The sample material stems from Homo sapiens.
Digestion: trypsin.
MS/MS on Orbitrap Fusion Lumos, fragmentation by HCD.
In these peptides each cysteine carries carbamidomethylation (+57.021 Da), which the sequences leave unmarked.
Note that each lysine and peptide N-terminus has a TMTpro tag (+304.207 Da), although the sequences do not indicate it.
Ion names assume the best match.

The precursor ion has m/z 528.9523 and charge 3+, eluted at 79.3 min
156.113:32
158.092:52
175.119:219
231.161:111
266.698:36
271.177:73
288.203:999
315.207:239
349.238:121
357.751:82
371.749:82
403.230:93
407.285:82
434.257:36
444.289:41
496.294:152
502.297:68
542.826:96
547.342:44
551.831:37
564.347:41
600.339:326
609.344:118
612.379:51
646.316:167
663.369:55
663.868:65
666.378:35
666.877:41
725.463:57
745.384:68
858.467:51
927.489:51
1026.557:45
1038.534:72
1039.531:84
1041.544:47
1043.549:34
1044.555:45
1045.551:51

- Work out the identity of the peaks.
  y1	175.119
y2	288.203
y3	403.230
y6	646.316
y7	745.384
y8	858.467
b1 2+	231.161
y1-NH3	158.092
y2-NH3	271.177
y9-H3PO4	927.489
y10-H3PO4	1026.557
b3-H3PO4 2+	315.207
b4-H3PO4 2+	371.749
b8-H3PO4 2+	542.826
b9-H3PO4 2+	600.339
prec-H3PO4 3+	496.294

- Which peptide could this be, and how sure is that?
  RVS(+79.97)LVGADDLR [0.99]

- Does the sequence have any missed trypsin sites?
  The sequence shows 1: after R1.

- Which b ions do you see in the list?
  b1.